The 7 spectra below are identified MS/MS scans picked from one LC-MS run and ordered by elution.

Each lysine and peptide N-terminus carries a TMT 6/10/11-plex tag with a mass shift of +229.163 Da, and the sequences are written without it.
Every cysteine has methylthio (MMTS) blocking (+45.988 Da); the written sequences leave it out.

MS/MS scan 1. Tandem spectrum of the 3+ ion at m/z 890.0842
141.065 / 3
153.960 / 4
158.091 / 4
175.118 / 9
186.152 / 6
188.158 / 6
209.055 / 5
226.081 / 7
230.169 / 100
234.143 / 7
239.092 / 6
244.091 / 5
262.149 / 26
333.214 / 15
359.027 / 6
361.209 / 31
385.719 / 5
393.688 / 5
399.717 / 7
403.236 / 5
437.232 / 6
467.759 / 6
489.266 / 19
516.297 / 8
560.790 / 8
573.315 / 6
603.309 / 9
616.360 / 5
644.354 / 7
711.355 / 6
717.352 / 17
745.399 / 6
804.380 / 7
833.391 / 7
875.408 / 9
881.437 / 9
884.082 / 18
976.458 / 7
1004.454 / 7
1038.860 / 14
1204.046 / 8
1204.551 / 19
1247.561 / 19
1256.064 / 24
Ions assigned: {"y(1)-NH3": 158.091, "y(1)": 175.118, "int. EN-H2O": 226.081, "intact tag": 230.169, "int. EN": 244.091, "y(2)": 262.149, "a(1)": 333.214, "b(1)": 361.209, "y(5)++": 403.236, "y(6)++": 467.759, "b(2)": 489.266, "y(8)++": 560.790, "b(3)": 603.309, "y(11)++": 711.355, "b(4)": 717.352, "b(5)": 804.380, "b(6)": 875.408, "precursor-H2O+++": 884.082, "y(16)++": 976.458, "b(7)": 1004.454, "b(18)++": 1204.046, "b(18)++ 13C": 1204.551, "b(9)": 1247.561}
What it could be:
* MQNNSAENETAEGEEKGESR - 0.99

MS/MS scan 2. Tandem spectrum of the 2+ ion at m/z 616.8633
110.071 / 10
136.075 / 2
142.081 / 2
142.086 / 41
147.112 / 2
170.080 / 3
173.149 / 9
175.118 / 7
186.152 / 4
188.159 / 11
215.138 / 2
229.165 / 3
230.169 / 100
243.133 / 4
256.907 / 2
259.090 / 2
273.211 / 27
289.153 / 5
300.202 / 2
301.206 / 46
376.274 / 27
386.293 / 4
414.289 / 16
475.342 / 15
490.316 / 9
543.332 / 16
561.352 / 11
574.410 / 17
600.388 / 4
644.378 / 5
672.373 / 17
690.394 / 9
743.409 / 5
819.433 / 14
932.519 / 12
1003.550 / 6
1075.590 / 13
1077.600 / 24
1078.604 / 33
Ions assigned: {"intact tag": 230.169, "a(1)": 273.211, "b(1)": 301.206, "y(1)": 376.274, "a(2)": 386.293, "b(2)": 414.289, "y(2)": 490.316, "b(3)": 543.332, "y(3)": 561.352, "a(4)": 644.378, "b(4)": 672.373, "y(4)": 690.394, "b(5)": 743.409, "y(5)": 819.433, "y(6)": 932.519}
What it could be:
* AIEEANK - 0.98

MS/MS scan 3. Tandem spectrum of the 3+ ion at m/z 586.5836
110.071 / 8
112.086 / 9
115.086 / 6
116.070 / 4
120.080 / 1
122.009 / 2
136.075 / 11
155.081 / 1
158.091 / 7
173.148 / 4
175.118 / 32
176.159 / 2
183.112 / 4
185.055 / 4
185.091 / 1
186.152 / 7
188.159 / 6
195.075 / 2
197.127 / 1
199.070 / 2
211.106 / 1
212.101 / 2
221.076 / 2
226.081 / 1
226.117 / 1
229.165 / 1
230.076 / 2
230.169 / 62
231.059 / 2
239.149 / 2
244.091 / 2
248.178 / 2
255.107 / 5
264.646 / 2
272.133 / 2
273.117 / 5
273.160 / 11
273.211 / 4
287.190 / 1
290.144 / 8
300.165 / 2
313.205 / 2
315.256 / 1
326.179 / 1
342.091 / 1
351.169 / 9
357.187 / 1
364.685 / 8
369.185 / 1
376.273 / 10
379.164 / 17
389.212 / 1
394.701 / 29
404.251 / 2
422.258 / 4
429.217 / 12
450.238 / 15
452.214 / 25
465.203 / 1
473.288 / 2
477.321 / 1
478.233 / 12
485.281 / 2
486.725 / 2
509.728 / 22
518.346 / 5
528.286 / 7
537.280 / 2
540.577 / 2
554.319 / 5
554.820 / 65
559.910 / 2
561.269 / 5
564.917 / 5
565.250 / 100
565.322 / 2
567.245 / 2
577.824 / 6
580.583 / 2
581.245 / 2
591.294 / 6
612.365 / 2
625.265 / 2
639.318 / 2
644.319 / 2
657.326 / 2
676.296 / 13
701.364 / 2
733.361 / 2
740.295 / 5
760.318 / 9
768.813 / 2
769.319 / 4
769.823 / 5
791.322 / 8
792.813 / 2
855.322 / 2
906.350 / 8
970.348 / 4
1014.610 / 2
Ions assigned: {"immonium R-NH3": 112.086, "y(1)-NH3": 158.091, "y(1)": 175.118, "intact tag": 230.169, "y(4)-NH3++": 264.646, "y(2)-H2O": 272.133, "y(2)-NH3": 273.117, "y(4)++": 273.160, "y(2)": 290.144, "a(1)": 351.169, "b(1)": 379.164, "y(6)++": 394.701, "y(3)-NH3": 429.217, "a(2)": 450.238, "y(7)++": 452.214, "b(2)": 478.233, "y(8)++": 509.728, "y(4)-NH3": 528.286, "b(3)-CH4SO": 561.269, "precursor-CH4SO+++": 565.250, "y(9)++": 567.245, "precursor-H2O+++": 580.583, "b(3)": 625.265, "y(5)-NH3": 657.326, "b(4)-CH4SO": 676.296, "b(4)": 740.295, "b(5)-CH4SO": 791.322, "b(5)": 855.322, "b(6)-CH4SO": 906.350, "b(6)": 970.348}
What it could be:
* CVM[+15.9949]DDDNEVRDR - 0.99

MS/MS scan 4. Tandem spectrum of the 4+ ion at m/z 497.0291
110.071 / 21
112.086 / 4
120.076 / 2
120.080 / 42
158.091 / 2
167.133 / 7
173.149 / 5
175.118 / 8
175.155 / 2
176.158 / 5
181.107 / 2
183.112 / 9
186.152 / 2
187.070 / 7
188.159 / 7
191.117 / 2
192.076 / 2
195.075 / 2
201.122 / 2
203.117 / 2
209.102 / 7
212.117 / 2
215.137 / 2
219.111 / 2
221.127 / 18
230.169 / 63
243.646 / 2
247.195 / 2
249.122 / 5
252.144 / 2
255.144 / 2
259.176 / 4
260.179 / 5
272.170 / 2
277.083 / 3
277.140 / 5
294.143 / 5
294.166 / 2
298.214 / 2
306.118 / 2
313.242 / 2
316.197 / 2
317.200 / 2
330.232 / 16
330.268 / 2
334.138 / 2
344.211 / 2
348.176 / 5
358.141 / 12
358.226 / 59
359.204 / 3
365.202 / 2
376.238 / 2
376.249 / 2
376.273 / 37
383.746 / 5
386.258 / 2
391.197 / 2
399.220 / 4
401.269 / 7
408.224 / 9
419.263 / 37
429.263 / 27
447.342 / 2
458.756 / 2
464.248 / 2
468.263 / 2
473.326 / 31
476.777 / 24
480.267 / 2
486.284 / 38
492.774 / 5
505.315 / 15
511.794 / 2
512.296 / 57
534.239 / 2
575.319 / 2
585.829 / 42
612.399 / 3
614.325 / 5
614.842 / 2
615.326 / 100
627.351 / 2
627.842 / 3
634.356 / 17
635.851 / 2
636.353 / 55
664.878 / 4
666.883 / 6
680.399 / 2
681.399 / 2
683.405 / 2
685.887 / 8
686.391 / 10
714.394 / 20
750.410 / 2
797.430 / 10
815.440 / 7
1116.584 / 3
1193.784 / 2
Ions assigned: {"immonium H": 110.071, "immonium R-NH3": 112.086, "immonium F": 120.080, "int. AH-CO": 181.107, "int. VT-H2O": 183.112, "int. GE": 187.070, "int. FA-CO": 191.117, "int. VT": 201.122, "int. AH": 209.102, "int. FA": 219.111, "int. TF-CO": 221.127, "intact tag": 230.169, "int. TF": 249.122, "int. HR": 294.166, "a(1)": 330.232, "int. FAD": 334.138, "b(1)": 358.226, "int. AHR": 365.202, "y(1)": 376.273, "y(4)++": 383.746, "a(2)": 401.269, "y(5)++": 419.263, "b(2)": 429.263, "y(6)-NH3++": 468.263, "y(2)": 473.326, "y(6)++": 476.777, "b(3)": 486.284, "precursor-NH3++++": 492.774, "y(7)++": 512.296, "y(8)++": 585.829, "y(3)-NH3": 612.399, "b(4)": 615.326, "y(9)-H2O++": 627.351, "y(9)-NH3++": 627.842, "y(9)++": 636.353, "y(10)++": 685.887, "y(10)++ 13C": 686.391, "b(5)": 714.394, "y(11)++": 750.410, "b(6)-H2O": 797.430, "b(6)": 815.440}
What it could be:
* QAGEVTFADAHRPK - 0.99

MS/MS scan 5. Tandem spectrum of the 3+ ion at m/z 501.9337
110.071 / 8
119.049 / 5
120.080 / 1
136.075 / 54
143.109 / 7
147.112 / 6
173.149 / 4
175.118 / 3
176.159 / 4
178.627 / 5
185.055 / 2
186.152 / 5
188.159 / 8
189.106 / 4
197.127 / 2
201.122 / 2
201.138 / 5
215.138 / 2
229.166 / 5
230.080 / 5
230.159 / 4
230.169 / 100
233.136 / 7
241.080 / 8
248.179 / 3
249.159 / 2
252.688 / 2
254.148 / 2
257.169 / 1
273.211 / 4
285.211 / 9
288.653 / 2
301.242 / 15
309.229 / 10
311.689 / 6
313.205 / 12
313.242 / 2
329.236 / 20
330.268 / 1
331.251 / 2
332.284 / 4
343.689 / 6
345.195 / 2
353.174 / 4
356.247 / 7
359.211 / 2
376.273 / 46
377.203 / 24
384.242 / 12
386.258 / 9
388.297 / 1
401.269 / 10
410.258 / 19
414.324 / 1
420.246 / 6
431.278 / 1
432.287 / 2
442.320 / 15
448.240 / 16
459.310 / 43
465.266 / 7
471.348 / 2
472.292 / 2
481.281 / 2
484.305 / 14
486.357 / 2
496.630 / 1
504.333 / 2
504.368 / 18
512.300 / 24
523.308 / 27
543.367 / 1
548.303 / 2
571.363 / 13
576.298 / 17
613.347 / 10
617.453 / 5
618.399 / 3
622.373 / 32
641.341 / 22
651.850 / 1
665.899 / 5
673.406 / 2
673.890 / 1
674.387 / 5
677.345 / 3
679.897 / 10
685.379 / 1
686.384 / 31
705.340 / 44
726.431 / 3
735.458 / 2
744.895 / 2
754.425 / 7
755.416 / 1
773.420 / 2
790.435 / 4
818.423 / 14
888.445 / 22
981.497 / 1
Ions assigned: {"immonium Y": 136.075, "intact tag": 230.169, "y(3)-CH4SO++": 311.689, "y(3)++": 343.689, "y(1)": 376.273, "b(1)": 377.203, "b(2)-CH4SO": 384.242, "a(2)": 420.246, "b(2)": 448.240, "y(2)-CH4SO": 459.310, "b(3)-CH4SO": 512.300, "y(2)": 523.308, "a(3)": 548.303, "b(3)": 576.298, "y(3)-CH4SO": 622.373, "b(4)-CH4SO": 641.341, "a(4)": 677.345, "b(4)": 705.340, "y(4)-CH4SO": 735.458, "b(5)-CH4SO": 754.425, "b(5)": 818.423}
What it could be:
* M[+15.9949]AQELYM[+15.9949]K - 0.99

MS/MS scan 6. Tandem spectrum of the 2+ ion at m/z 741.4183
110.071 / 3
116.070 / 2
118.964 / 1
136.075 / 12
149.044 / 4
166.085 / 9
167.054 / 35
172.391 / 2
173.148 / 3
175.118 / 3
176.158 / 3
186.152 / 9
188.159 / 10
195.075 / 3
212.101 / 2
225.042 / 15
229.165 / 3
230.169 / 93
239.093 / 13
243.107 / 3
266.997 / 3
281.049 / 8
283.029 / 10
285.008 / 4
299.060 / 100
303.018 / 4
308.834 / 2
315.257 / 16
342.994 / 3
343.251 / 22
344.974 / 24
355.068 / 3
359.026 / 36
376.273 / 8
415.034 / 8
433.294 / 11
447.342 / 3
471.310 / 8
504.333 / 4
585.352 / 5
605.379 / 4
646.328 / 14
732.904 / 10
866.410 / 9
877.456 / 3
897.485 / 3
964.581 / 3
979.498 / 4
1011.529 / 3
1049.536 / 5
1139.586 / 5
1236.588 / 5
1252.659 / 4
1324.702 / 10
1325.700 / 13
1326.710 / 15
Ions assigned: {"immonium Y": 136.075, "intact tag": 230.169, "a(1)": 315.257, "b(1)": 343.251, "y(1)": 376.273, "y(2)": 433.294, "b(2)": 471.310, "y(3)": 504.333, "b(3)": 585.352, "y(4)": 605.379, "precursor-NH3++": 732.904, "b(5)": 877.456, "y(6)": 897.485, "y(7)": 1011.529, "b(7)": 1049.536, "y(8)": 1139.586}
What it could be:
* IQNYETAGK - 0.99

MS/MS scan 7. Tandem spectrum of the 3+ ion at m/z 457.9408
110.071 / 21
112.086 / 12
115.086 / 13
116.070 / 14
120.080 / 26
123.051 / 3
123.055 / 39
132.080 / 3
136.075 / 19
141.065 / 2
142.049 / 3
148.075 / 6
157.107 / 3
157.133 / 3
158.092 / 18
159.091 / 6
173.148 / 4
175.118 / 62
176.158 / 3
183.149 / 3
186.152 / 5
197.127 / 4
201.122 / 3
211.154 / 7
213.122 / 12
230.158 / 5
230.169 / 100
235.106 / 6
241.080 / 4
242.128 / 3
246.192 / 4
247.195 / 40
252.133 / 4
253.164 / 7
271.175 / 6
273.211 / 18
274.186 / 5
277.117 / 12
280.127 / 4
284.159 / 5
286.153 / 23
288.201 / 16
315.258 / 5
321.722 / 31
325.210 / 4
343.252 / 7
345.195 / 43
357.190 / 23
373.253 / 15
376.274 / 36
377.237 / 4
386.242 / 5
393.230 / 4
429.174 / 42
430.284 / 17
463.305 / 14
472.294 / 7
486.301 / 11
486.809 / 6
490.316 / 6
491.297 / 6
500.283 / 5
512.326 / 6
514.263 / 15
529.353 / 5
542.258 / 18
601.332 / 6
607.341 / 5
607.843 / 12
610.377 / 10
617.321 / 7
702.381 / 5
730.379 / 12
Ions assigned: {"immonium R-NH3": 112.086, "y(1)-H2O": 157.107, "y(1)-NH3": 158.092, "y(1)": 175.118, "intact tag": 230.169, "y(2)": 274.186, "a(1)": 315.258, "y(5)++": 321.722, "b(1)": 343.252, "y(3)": 373.253, "y(6)-H2O++": 377.237, "y(6)++": 386.242, "b(2)": 472.294, "b(6)++": 500.283, "y(4)-NH3": 512.326, "y(4)": 529.353, "b(3)": 601.332, "a(4)": 702.381, "b(4)": 730.379}
What it could be:
* IEEEIRVVR - 0.99

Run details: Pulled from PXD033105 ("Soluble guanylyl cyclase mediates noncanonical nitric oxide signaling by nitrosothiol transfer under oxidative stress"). The study covers Mus musculus and Rattus norvegicus. The study asks how soluble guanylyl cyclase (GC1) alpha subunit transfers nitrosothiols to other proteins (transnitrosation) under oxidative stress, including to oxidized thioredoxin 1 and RhoA. Cysteine S-nitrosation targets were identified by TMT-labelled quantitative proteomics with biotin-switch enrichment of modified peptides. The protease here was trypsin. Measured on Q Exactive HF.